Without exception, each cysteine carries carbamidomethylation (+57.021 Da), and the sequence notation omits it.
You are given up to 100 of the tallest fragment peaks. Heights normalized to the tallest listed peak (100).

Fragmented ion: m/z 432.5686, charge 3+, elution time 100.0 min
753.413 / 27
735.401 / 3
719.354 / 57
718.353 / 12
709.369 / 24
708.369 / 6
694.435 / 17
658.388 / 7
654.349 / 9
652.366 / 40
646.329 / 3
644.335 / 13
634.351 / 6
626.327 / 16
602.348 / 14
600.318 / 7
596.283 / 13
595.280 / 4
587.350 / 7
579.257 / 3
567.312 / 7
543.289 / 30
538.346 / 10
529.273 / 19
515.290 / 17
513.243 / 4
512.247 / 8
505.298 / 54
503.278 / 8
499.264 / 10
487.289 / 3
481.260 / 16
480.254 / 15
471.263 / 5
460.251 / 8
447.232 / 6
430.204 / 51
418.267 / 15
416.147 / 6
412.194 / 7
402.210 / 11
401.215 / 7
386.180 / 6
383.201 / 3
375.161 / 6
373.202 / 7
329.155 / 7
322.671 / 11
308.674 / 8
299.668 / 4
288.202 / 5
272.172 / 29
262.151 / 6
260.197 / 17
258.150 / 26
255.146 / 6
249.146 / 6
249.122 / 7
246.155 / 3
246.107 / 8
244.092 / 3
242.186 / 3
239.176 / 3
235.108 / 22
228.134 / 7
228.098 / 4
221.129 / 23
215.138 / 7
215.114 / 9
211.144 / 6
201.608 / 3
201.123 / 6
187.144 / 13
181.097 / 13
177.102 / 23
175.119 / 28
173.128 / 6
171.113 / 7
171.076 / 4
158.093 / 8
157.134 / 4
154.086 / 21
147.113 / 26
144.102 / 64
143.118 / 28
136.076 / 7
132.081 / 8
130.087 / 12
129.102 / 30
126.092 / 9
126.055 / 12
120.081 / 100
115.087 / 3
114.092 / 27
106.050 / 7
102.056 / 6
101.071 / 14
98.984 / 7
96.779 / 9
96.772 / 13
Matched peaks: y1 at 147.113 | y2 at 260.197 | y4 at 418.267 | y5 at 505.298 | y6 at 652.366 | y7 at 753.413 | b3 at 329.155 | b4 at 430.204 | b5 at 543.289 | b6 at 644.335 | b6 2+ at 322.671 | y1-H2O at 129.102 | y1-NH3 at 130.087 | y2-H2O at 242.186 | y4-NH3 2+ at 201.123 | y5-H2O at 487.289 | y6-H2O at 634.351 | y7-H2O at 735.401 | b4-H2O at 412.194 | b6-H2O at 626.327 | a4 at 402.210 | a5 at 515.290 | int. SGT-H2O at 228.098 | int. SGT at 246.107 | F immonium at 120.081
Best hit: GRDTITFSGTLK (prob. 99%)
Precursor error: -3.2 ppm; Backbone bonds with an ion: 8 of 11; Order not shown by the fragments: G1-D3, G9-T10

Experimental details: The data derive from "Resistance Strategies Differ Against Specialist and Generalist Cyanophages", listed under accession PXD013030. The digestion used trypsin. The measurements used Q Exactive as the mass spectrometer and HCD for fragmentation.